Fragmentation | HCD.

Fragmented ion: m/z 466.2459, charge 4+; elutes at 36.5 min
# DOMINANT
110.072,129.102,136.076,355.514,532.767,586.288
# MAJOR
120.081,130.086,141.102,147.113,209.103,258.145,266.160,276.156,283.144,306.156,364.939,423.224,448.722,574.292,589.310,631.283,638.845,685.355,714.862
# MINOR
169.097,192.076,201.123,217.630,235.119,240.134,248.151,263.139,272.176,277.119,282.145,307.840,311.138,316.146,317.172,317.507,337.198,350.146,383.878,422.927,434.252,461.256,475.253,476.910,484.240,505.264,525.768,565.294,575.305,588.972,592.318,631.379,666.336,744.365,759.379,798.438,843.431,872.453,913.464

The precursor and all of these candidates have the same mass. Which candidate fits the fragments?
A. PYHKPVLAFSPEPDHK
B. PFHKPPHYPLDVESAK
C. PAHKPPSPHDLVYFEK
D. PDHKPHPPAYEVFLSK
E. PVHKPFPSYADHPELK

Best fit: C
Match counts for b and y ions: 3 for A, 4 for B, 24 for C, 4 for D and 2 for E.

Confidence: 99%
Labelled peaks: y4 = 586.288, imm H = 110.072, b10+++ = 355.514, b10++ = 532.767, imm Y = 136.076, y1-H2O = 129.102, y3 = 423.224, int(AH) = 209.103, y5 = 685.355, b11++ = 589.310, y2-H2O = 258.145, int(HK) = 266.160, imm F = 120.081, y12++ = 714.862, y1 = 147.113, int(PPSPHD) = 631.283, y2 = 276.156, a2 = 141.102, b3 = 306.156, b12++ = 638.845, y1-NH3 = 130.086, int(YF-CO) = 283.144, y9++ = 574.292, y7-NH3++ = 448.722, b4 = 434.252, y7 = 913.464, int(PH) = 235.119, y6 = 798.438, int(AHK) = 337.198, y8++ = 525.768, b4++ = 217.630, b9++ = 475.253, int(PHD) = 350.146, y11++ = 666.336, y14+++ = 565.294, int(YF) = 311.138, b2 = 169.097, int(FE) = 277.119, y15+++ = 588.972, b9+++ iso1 = 317.507, y12+++ = 476.910, int(PPS) = 282.145, b9+++ = 317.172, int(VY) = 263.139